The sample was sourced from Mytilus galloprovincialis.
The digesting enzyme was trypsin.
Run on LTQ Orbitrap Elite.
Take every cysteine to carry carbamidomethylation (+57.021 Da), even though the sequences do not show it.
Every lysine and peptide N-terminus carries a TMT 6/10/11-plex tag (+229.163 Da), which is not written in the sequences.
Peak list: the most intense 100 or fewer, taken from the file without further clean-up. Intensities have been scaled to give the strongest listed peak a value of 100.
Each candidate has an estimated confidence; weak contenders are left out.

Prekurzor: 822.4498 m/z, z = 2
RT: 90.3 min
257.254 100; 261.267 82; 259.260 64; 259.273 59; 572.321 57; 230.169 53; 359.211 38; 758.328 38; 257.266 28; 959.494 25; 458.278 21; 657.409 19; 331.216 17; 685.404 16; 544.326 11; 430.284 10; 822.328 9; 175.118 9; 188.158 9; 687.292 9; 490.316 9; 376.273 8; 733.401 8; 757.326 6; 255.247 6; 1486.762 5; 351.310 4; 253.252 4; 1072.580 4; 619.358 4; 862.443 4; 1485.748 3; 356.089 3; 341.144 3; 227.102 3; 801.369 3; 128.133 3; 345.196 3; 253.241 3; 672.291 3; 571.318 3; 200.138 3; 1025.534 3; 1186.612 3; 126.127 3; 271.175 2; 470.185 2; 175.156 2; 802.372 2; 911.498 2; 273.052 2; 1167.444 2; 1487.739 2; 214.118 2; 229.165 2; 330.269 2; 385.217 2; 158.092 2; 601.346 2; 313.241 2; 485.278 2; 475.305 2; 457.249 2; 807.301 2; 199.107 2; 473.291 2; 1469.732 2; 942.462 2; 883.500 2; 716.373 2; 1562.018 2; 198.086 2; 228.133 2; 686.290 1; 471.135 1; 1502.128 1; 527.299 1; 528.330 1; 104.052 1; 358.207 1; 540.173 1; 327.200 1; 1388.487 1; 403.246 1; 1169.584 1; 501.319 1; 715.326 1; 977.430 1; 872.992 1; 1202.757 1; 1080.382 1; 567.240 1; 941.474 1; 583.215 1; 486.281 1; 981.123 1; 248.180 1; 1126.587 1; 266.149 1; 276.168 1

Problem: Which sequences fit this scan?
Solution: EVNLPENENK 99%

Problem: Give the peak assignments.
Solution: reporter = 126.127, reporter = 128.133, intact tag = 230.169, internal-VNL = 327.200, a1 = 331.216, internal-PEN = 341.144, b1 = 359.211, y1 = 376.273, a2 = 430.284, b2 = 458.278, internal-PENE = 470.185, y2-NH3 = 473.291, y2 = 490.316, a3 = 544.326, b3 = 572.321, y3-H2O = 601.346, y3 = 619.358, a4 = 657.409, b4 = 685.404, y4-NH3 = 716.373, y4 = 733.401, y5 = 862.443, a6 = 883.500, b6 = 911.498, y6-NH3 = 942.462, y6 = 959.494, b7 = 1025.534, y7 = 1072.580, y8-NH3 = 1169.584, y8 = 1186.612